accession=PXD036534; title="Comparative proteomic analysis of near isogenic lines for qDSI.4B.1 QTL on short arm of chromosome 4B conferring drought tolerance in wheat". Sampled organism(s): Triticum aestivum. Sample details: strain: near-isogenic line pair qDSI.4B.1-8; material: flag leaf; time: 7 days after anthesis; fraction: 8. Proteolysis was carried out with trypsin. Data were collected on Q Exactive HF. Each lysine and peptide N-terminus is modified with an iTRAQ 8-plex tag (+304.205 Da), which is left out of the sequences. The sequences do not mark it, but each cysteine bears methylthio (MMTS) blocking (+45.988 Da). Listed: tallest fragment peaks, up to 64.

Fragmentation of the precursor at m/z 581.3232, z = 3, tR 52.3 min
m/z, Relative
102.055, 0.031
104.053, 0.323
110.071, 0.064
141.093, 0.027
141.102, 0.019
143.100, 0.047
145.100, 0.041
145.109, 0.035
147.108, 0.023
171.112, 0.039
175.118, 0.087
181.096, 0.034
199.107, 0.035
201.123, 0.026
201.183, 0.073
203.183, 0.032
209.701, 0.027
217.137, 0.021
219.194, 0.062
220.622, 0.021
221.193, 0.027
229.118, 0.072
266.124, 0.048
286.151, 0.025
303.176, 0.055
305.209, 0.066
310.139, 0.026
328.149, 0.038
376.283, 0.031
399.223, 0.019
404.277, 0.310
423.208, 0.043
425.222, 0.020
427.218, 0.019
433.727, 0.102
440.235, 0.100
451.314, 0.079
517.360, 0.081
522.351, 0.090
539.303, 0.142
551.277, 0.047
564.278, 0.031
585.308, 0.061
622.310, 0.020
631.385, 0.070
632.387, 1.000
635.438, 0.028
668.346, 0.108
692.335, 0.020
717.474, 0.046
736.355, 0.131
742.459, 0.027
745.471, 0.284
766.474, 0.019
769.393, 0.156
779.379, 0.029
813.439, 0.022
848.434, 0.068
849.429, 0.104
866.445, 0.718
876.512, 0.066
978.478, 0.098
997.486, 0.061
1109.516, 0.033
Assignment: VLDIMPTEVHQR
Confidence: 0.99
Mods: only the fixed ones | Formula: C69[13C]7H128N21[15N]O22S | Theoretical neutral mass: 1740.9499 Da | Error: -1.2 ppm | Share of listed intensity explained: 77% | Bonds covered: 11 of 11 | Protein: Fructose-1,6-bisphosphatase, chloroplastic (LOC123097948, A0A3B6JIX7) | Precursor neutral mass: 1740.948 Da | Residues the ladder does not order: none
Annotation:
102.055 imm(E)
104.053 imm(M)
110.071 imm(H)
171.112 int(PT-CO)
175.118 y1
181.096 int(PT-H2O)
199.107 int(PT)
201.123 int(LD-CO)
220.622 y3^2
229.118 int(LD)
266.124 int(HQ)
286.151 y2-NH3
303.176 y2
305.209 tag ion
310.139 int(PTE-H2O)
328.149 int(PTE)
376.283 a1
404.277 b1
423.208 y3-NH3
427.218 int(PTEV)
433.727 y7^2
440.235 y3
517.360 b2
539.303 y4
564.278 int(PTEVH)
632.387 b3
668.346 y5
692.335 int(PTEVHQ)
717.474 a4
745.471 b4
769.393 y6
848.434 y7-H2O
866.445 y7
876.512 b5
997.486 y8